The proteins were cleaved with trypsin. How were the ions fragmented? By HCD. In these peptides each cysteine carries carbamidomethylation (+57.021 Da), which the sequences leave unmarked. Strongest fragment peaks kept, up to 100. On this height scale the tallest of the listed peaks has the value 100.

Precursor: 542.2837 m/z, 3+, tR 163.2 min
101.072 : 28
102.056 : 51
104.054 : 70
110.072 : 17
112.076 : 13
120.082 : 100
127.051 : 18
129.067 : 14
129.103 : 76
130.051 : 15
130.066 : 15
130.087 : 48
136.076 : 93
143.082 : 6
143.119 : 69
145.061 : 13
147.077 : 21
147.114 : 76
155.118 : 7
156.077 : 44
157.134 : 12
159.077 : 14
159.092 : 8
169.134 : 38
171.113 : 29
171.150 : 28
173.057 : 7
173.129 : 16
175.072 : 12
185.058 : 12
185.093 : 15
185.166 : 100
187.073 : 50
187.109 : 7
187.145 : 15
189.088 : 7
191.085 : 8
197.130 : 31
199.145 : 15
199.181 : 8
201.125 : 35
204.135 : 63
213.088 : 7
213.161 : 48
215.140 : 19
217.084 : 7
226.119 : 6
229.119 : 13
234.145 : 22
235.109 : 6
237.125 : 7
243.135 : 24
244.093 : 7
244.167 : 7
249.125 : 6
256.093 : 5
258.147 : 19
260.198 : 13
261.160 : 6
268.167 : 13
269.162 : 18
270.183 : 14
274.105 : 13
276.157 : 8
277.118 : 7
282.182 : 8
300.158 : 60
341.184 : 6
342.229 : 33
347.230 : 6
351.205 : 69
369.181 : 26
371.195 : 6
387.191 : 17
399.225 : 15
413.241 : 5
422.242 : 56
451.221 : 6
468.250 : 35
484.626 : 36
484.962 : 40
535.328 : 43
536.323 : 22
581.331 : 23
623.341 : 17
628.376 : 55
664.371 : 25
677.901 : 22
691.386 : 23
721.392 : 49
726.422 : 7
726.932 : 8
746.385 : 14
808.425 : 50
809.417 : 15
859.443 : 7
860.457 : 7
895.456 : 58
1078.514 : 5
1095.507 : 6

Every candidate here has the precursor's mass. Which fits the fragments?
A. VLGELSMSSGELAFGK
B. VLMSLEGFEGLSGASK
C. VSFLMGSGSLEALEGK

Option A.

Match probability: 99%
Annotated peaks:
ion	m/z
y1	147.114
y2	204.135
y3	351.205
y4	422.242
y5	535.328
y5^2+	268.167
y6	664.371
y7	721.392
y8	808.425
y9	895.456
b2	213.161
b3	270.183
b4	399.225
y1-H2O	129.103
y1-NH3	130.087
y2-NH3	187.109
b6-H2O	581.331
a2	185.166
SGE-H2O internal	256.093
SGE internal	274.105
LGE internal	300.158
GELA internal	371.195
GELS internal	387.191
LGEL internal	413.241
imm. E	102.056
imm. M	104.054
imm. F	120.082